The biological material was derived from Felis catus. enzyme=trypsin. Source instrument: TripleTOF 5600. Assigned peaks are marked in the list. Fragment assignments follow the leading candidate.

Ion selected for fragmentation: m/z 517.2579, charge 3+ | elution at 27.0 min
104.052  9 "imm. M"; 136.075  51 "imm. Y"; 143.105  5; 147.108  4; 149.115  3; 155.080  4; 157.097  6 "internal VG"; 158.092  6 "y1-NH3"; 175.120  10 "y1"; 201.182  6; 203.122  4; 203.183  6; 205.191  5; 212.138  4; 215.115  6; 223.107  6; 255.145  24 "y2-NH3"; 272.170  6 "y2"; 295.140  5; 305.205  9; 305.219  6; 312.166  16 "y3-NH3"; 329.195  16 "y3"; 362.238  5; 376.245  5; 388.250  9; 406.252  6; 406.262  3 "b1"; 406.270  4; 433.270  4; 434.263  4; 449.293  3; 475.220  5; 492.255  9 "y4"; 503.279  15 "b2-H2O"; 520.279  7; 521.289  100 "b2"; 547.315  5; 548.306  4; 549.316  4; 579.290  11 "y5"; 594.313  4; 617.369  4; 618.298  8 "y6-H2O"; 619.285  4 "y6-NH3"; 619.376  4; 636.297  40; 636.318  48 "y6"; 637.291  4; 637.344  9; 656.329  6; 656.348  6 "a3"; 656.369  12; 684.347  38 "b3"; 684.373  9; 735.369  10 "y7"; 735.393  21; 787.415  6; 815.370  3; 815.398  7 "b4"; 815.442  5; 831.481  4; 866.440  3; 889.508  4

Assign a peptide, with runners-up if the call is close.
[iTRAQ8plex]-TDYMVGSYGPR 99%